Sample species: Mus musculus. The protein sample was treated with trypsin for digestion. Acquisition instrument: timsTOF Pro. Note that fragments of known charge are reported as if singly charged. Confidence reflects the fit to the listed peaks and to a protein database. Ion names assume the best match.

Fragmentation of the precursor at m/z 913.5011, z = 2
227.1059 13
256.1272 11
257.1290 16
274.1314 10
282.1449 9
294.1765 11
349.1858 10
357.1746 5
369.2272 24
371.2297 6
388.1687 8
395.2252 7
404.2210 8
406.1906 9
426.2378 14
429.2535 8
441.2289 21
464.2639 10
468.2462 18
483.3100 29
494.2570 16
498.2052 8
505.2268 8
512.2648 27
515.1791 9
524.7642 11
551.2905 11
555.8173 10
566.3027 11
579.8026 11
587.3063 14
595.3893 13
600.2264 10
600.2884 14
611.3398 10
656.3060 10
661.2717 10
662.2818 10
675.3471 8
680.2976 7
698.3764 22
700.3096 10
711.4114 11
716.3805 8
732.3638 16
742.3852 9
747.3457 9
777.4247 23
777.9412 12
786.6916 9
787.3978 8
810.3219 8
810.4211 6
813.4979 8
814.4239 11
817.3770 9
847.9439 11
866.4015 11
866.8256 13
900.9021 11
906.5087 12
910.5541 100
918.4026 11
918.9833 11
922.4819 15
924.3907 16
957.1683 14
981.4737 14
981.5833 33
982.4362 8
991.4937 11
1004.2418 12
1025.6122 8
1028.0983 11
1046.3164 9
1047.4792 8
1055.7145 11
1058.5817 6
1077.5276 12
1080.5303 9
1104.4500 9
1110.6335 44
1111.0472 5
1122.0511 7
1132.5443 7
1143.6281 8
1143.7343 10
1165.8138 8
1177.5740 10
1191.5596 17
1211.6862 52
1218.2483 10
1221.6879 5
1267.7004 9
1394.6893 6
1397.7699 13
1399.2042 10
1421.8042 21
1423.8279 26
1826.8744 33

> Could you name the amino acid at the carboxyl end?
R (arginine).

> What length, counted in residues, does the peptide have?
Its length is 17 residues.

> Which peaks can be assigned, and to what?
[(369.2272, "y3"), (595.3893, "y5"), (813.4979, "y7"), (910.5541, "y8"), (981.5833, "y9"), (1110.6335, "y10"), (555.8173, "y10^2"), (1211.6862, "y11"), (1421.8042, "y13"), (711.4114, "y13^2"), (256.1272, "b3-H2O")]

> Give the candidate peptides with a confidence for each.
VSSMPLTEAPAFILPPR
Probability correct: 99%
Other contenders: none found